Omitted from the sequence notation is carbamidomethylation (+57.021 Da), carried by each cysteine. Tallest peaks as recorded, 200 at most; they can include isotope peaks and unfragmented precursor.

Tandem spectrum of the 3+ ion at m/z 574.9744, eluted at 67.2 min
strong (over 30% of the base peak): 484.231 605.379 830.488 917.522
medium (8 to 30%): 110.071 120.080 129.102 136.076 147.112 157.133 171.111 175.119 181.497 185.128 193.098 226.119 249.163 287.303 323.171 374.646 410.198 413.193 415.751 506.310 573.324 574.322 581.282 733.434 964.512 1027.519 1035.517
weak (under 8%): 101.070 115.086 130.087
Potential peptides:
- HGFAAPPQSPQVAFLR [0.99]
PTMs: none | Calculated monoisotopic mass: 1721.9002 Da | Share of listed intensity explained: 63% | Cleavages seen: 9 of 15 | Protein's organism: Toxoplasma gondii | Observed mass: 1721.901 Da
Interpreted peaks: 175.12: y1; 506.31: y4; 605.38: y5; 733.43: y6; 830.49: y7; 415.75: y7(2+); 917.52: y8; 413.19: b4; 484.23: b5; 581.28: b6; 171.11: internal-VA; 226.12: internal-PQ; 323.17: internal-PPQ; 101.07: imm. Q; 110.07: imm. H; 120.08: imm. F

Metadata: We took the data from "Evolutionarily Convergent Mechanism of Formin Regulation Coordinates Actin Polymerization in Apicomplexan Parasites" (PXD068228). Organism: Toxoplasma gondii ME49. Sample conditions: strain: ME49; extract: in-gel tryptic digest. Peptides were generated by digestion with trypsin. Acquired on Orbitrap Eclipse.